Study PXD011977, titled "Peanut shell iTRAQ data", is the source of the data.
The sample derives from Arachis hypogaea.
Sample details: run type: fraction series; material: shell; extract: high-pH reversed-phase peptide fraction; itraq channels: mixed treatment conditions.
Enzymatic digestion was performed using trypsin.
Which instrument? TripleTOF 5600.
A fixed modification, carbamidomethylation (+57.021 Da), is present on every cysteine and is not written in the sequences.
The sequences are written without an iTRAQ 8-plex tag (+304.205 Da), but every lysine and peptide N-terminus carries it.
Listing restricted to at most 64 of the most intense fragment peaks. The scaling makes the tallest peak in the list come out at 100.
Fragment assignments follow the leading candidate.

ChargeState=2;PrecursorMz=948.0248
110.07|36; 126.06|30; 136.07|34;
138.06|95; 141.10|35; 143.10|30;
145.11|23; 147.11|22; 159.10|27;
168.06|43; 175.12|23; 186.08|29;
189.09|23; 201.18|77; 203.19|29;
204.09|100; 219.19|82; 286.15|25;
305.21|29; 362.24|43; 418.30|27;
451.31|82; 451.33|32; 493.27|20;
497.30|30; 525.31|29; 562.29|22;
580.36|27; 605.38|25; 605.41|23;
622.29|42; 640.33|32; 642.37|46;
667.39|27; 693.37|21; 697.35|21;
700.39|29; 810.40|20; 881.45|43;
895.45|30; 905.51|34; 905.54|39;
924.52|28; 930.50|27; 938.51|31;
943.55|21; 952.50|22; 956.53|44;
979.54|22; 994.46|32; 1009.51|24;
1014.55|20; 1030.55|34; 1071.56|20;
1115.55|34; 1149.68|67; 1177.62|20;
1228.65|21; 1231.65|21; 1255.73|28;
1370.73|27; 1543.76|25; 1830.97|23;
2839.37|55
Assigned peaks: imm(Y) (136.07), b1 (362.24), y1 (451.31), a2 (497.30), b2 (525.31), y2 (580.36), b3 (640.33), y3 (667.39), b4 (697.35), b6 (881.45), y5 (943.55), b7 (952.50), b8 (1115.55), b9 (1228.65), y9 (1255.73), y10 (1370.73)
Candidate: GYDGLAAYLSEK (prob. 99%)
PTMs: only the fixed ones | Calculated mass: 1894.0298 Da | Precursor error: +2.8 ppm | Explained intensity: 24% | Stretches of unproven order: L5-A6